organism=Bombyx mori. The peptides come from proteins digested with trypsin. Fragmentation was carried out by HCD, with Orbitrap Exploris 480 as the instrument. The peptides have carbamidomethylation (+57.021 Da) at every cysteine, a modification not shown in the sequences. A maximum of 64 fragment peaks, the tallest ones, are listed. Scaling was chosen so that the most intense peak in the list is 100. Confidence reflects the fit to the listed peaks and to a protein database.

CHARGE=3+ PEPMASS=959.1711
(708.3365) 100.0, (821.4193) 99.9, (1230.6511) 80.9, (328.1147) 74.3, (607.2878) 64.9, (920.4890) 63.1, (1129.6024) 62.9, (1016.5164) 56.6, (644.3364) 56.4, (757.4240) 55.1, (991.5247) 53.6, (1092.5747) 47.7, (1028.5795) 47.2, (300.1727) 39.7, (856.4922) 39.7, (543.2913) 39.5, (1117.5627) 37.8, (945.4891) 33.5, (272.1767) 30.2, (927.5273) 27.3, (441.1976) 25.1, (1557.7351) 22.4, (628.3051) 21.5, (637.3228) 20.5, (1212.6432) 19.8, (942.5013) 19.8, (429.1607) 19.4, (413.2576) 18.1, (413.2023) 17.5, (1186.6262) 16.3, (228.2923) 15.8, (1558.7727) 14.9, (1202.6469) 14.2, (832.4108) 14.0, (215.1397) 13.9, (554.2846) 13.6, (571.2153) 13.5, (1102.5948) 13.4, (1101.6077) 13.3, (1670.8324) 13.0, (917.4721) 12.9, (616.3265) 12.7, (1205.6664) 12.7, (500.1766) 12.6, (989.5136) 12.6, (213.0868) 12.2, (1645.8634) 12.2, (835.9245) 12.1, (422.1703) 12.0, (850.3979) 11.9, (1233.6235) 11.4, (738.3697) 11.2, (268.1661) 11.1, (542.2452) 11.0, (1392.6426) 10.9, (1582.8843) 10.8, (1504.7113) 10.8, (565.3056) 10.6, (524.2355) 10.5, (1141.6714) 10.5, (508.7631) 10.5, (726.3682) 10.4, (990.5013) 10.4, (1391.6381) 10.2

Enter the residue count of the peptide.
Number of residues: 26.

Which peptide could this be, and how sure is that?
LRDQDFGLALTPDDLLTAVITPTM[Oxidation]SR (0.99)

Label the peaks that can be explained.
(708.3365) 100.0 [y6], (821.4193) 99.9 [y7], (1230.6511) 80.9 [b11], (328.1147) 74.3 [PDD internal], (607.2878) 64.9 [y5], (920.4890) 63.1 [y8], (1129.6024) 62.9 [b10], (1016.5164) 56.6 [b9], (644.3364) 56.4 [y6-CH4SO], (757.4240) 55.1 [y7-CH4SO], (991.5247) 53.6 [y9], (1092.5747) 47.7 [y10], (1028.5795) 47.2 [y10-CH4SO], (300.1727) 39.7 [unassigned], (856.4922) 39.7 [y8-CH4SO], (543.2913) 39.5 [y5-CH4SO], (1117.5627) 37.8 [unassigned], (945.4891) 33.5 [b8], (272.1767) 30.2 [unassigned], (927.5273) 27.3 [y9-CH4SO], (441.1976) 25.1 [PDDL internal], (1557.7351) 22.4 [unassigned], (628.3051) 21.5 [b5], (637.3228) 20.5 [unassigned], (1212.6432) 19.8 [b11-H2O], (942.5013) 19.8 [unassigned], (429.1607) 19.4 [TPDD internal], (413.2576) 18.1 [unassigned], (413.2023) 17.5 [unassigned], (1186.6262) 16.3 [unassigned], (228.2923) 15.8 [unassigned], (1558.7727) 14.9 [unassigned], (1202.6469) 14.2 [unassigned], (832.4108) 14.0 [unassigned], (215.1397) 13.9 [LT internal], (554.2846) 13.6 [PDDLL internal], (571.2153) 13.5 [unassigned], (1102.5948) 13.4 [unassigned], (1101.6077) 13.3 [a10], (1670.8324) 13.0 [b15], (917.4721) 12.9 [unassigned], (616.3265) 12.7 [unassigned], (1205.6664) 12.7 [y11], (500.1766) 12.6 [unassigned], (989.5136) 12.6 [unassigned], (213.0868) 12.2 [PD internal], (1645.8634) 12.2 [y15], (835.9245) 12.1 [b15^2], (422.1703) 12.0 [unassigned], (850.3979) 11.9 [unassigned], (1233.6235) 11.4 [unassigned], (738.3697) 11.2 [unassigned], (268.1661) 11.1 [unassigned], (542.2452) 11.0 [unassigned], (1392.6426) 10.9 [unassigned], (1582.8843) 10.8 [unassigned], (1504.7113) 10.8 [unassigned], (565.3056) 10.6 [b10^2], (524.2355) 10.5 [unassigned], (1141.6714) 10.5 [unassigned], (508.7631) 10.5 [b9^2], (726.3682) 10.4 [unassigned], (990.5013) 10.4 [unassigned], (1391.6381) 10.2 [unassigned]

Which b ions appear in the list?
b5, b8, b9, b10, b11 and b15.

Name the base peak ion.
m/z 708.3365 is labelled y6, which refers to the last 6 residues (TPTMSR), charge 1+.

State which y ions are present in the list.
y5, y6, y7, y8, y9, y10, y11 and y15.